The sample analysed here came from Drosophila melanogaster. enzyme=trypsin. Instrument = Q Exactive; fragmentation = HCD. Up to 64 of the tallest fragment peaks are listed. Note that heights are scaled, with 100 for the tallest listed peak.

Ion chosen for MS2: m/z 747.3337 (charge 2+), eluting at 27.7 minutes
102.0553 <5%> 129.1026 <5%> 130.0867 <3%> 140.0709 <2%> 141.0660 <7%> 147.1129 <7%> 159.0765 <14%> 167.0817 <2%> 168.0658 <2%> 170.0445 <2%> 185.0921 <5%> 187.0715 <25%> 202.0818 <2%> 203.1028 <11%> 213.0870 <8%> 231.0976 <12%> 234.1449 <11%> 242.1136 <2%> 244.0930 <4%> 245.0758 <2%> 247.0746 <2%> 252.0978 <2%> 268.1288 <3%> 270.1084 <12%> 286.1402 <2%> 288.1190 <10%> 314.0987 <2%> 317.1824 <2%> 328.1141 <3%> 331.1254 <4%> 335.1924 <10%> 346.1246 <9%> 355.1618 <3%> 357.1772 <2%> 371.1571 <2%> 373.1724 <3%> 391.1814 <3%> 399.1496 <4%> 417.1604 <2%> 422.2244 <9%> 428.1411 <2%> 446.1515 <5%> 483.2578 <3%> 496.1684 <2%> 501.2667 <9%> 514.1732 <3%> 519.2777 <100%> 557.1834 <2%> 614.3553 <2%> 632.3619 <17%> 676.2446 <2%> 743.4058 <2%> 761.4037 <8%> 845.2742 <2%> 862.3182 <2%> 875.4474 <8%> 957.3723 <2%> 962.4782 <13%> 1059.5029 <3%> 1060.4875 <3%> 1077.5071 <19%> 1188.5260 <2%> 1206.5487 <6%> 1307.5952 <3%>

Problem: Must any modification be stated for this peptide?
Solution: Negative.

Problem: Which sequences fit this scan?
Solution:
1) GETEDSNELPSTSK, 99%

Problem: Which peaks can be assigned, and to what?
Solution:
m/z 147.1129: y1 +K
m/z 234.1449: y2 +S
m/z 335.1924: y3 +T
m/z 422.2244: y4 +S
m/z 519.2777: y5 +P
m/z 632.3619: y6 +L
m/z 761.4037: y7 +E
m/z 875.4474: y8 +N
m/z 962.4782: y9 +S
m/z 1077.5071: y10 +D
m/z 1206.5487: y11 +E
m/z 1307.5952: y12 +T
m/z 187.0715: b2 +GE
m/z 288.1190: b3 +T
m/z 417.1604: b4 +E
m/z 129.1026: y1-H2O
m/z 130.0867: y1-NH3
m/z 317.1824: y3-H2O
m/z 501.2667: y5-H2O
m/z 614.3553: y6-H2O
m/z 1059.5029: y10-H2O
m/z 1060.4875: y10-NH3
m/z 270.1084: b3-H2O
m/z 399.1496: b4-H2O
m/z 514.1732: b5-H2O
m/z 845.2742: b8-NH3
m/z 957.3723: b9-H2O
m/z 159.0765: a2
m/z 167.0817: internal-PS-H2O
m/z 185.0921: internal-PS
m/z 202.0818: internal-SN
m/z 203.1028: internal-ET-CO
m/z 213.0870: internal-ET-H2O
m/z 231.0976: internal-ET
m/z 244.0930: internal-NE
m/z 245.0758: internal-ED
m/z 268.1288: internal-PST-H2O
m/z 286.1402: internal-PST
m/z 328.1141: internal-TED-H2O
m/z 331.1254: internal-SNE
m/z 346.1246: internal-TED
m/z 357.1772: internal-NEL
m/z 373.1724: internal-PSTS
m/z 446.1515: internal-EDSN
m/z 102.0553: imm E

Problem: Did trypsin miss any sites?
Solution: Missed cleavages: none.

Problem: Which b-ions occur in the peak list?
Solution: b2, b3 and b4.